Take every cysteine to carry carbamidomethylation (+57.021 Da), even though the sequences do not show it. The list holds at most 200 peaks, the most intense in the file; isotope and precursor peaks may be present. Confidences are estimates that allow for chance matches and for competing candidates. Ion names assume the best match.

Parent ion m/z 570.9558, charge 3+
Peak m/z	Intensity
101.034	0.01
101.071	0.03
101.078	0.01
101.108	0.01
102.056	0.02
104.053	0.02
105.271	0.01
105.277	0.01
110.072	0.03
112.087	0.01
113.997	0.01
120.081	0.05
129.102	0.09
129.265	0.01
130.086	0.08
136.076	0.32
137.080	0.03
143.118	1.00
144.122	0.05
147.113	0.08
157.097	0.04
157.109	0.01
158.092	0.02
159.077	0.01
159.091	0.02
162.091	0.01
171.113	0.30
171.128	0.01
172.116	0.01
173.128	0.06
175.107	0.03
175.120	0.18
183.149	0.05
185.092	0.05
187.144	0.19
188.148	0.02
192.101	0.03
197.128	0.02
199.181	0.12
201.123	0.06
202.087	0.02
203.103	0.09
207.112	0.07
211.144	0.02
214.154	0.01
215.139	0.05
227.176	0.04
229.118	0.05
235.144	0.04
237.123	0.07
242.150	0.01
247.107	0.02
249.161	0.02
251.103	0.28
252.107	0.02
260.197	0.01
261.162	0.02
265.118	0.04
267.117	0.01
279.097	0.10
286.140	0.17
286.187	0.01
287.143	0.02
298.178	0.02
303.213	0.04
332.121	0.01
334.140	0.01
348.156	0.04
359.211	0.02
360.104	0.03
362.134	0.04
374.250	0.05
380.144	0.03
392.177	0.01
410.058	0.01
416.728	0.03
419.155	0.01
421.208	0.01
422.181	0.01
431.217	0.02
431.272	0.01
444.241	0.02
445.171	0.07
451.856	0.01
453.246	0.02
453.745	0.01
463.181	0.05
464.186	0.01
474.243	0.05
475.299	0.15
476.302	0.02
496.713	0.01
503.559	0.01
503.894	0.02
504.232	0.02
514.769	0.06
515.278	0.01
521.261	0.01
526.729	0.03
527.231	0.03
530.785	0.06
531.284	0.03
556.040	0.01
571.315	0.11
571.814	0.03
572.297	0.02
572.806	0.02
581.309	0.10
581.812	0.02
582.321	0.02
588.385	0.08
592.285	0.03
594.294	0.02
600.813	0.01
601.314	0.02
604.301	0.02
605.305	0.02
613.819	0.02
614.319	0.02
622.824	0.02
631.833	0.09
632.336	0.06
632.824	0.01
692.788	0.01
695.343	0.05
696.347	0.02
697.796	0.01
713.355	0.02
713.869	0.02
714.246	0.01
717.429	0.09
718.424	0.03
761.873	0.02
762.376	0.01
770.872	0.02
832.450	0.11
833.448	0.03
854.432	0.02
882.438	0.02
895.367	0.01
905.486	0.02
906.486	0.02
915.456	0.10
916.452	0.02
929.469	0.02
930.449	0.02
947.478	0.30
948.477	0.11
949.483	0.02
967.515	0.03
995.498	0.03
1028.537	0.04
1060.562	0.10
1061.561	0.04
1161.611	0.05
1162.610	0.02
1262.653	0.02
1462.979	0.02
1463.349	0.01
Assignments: 101.11 is Imm-K, 102.06 is Imm-E, 112.09 is Imm-R-NH3, 136.08 is Imm-Y, 137.08 is Imm-Y iso1, 143.12 is a2, 144.12 is a2 iso1, 157.11 is y1-H2O, 158.09 is y1-NH3, 171.11 is b2, 172.12 is b2 iso1, 175.11 is int(TT-CO), 175.12 is y1, 185.09 is int(TT-H2O), 187.14 is int(TI-CO), 188.15 is int(TI-CO) iso1, 197.13 is int(TI-H2O), 201.12 is int(LD-CO), 203.10 is int(TT), 215.14 is int(TI), 229.12 is int(LD), 237.12 is int(YT-CO), 247.11 is int(YT-H2O), 251.10 is int(DY-CO), 252.11 is int(DY-CO) iso1, 265.12 is int(YT), 279.10 is int(DY), 286.14 is b3, 286.19 is y2-NH3, 287.14 is b3 iso1, 303.21 is y2, 360.10 is int(DDE), 362.13 is int(DYT-H2O), 374.25 is y3, 380.14 is int(DYT), 416.73 is y7²⁺, 431.22 is int(TTID), 474.24 is y8²⁺, 475.30 is y4, 476.30 is y4 iso1, 530.79 is y9²⁺, 531.28 is y9²⁺ iso1, 581.31 is y10²⁺, 581.81 is y10²⁺ iso1, 588.39 is y5, 622.82 is y11-H2O²⁺, 631.83 is y11²⁺, 632.34 is y11²⁺ iso1, 717.43 is y6, 761.87 is y13-H2O²⁺, 762.38 is y13-H2O²⁺ iso1, 770.87 is y13²⁺, 832.45 is y7, 833.45 is y7 iso1, 929.47 is y8-H2O, 930.45 is y8-NH3, 947.48 is y8, 948.48 is y8 iso1, 949.48 is y8 iso2, 1060.56 is y9, 1061.56 is y9 iso1, 1161.61 is y10, 1162.61 is y10 iso1, 1262.65 is y11
Putative IDs:
1) GLDYTTIDDEITAKR 0.99
Molecular formula: C73H119N19O28 | Theoretical neutral mass: 1709.8472 Da | Bond coverage: 13 of 14 | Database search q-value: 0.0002 | Protein match: Protein Z-dependent protease inhibitor (serpina10b, A0A1S3SPJ9) | Protein positions: 265-279 | Species: Salmo salar | Measured neutral mass: 1709.846 Da

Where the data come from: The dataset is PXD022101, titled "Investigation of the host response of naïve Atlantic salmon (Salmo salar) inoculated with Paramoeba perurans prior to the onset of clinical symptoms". This one is from Salmo salar. Experimental condition: material: blood serum. Proteolysis was carried out with trypsin. Fragmentation by HCD; spectra measured on Q Exactive.